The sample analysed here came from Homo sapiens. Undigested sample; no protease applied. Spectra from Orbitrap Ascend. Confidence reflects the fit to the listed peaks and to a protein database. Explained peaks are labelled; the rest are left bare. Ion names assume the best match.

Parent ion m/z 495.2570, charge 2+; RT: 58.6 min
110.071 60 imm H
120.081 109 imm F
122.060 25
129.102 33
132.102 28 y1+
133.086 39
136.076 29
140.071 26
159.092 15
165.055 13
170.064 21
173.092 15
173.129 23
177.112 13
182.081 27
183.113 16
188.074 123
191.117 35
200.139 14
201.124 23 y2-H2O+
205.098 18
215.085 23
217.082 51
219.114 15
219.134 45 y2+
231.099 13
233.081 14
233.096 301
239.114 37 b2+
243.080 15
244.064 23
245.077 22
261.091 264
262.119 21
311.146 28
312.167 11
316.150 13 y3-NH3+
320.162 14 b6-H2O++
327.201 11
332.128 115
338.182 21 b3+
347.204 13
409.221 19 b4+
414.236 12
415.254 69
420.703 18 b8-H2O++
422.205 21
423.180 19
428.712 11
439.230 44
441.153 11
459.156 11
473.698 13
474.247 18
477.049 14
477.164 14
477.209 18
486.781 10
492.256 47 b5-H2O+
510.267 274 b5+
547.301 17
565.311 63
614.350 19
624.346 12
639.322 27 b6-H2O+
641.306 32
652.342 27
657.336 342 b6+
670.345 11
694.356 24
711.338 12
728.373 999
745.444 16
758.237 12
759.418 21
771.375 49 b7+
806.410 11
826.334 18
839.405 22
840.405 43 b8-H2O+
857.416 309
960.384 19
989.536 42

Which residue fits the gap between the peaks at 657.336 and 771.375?
It works out to 114.039, which fits asparagine (N) (residue mass 114.043).

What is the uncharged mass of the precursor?
988.499 Da; that is (m/z − 1.00728) times 2.

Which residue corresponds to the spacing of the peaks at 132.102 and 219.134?
The interval measures 87.032 and matches serine (S), residue mass 87.032.

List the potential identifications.
- HTVATFNSI	very high
Probably co-isolated: MEAFATRY/2 at m/z 494.73, with y1+ at 182.08, b2+ at 261.09, b3+ at 332.13, y3+ at 439.23, y6+ at 728.37, y7+ at 857.42